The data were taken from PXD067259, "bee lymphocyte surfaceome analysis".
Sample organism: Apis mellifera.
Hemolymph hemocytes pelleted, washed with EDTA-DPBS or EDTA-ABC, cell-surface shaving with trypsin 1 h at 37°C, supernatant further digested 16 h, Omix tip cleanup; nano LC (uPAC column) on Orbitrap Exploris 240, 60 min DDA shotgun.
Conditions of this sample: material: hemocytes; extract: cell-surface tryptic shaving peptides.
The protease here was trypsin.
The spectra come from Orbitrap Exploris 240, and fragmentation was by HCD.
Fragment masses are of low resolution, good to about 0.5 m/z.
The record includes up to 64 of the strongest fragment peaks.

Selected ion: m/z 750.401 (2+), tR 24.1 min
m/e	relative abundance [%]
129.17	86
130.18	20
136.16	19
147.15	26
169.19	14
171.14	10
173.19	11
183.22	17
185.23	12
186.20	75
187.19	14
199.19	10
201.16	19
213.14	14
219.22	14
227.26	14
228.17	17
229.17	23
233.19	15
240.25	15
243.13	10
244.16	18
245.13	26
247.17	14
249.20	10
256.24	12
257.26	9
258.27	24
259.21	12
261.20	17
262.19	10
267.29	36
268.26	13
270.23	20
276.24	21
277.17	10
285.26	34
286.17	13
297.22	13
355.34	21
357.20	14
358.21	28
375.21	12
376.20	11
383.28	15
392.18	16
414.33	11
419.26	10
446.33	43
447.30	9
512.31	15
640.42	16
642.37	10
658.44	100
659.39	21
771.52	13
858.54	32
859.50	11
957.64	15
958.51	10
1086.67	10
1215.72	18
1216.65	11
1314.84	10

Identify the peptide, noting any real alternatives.
1) GKVEEVSLPDGIEK | confident

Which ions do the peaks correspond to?
129.17 (y1-H2O); 147.15 (y1); 169.19 (b2-NH3); 186.20 (b2); 258.27 (y2-H2O); 267.29 (b3-H2O); 276.24 (y2); 285.26 (b3); 414.33 (b4); 446.33 (y4); 447.30 (y4 isotope); 640.42 (y6-H2O); 642.37 (b6); 658.44 (y6); 659.39 (y6 isotope); 771.52 (y7); 858.54 (y8); 859.50 (y8 isotope); 957.64 (y9); 958.51 (y9 isotope); 1086.67 (y10); 1215.72 (y11); 1216.65 (y11 isotope); 1314.84 (y12)

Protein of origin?
type I protein arginine methyltransferase (LOC725362, A0A7M7L4H3), residues 167 to 180.

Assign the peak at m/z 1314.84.
The ion y12 accounts for m/z 1314.84: the last 12 residues (VEEVSLPDGIEK), charge 1+.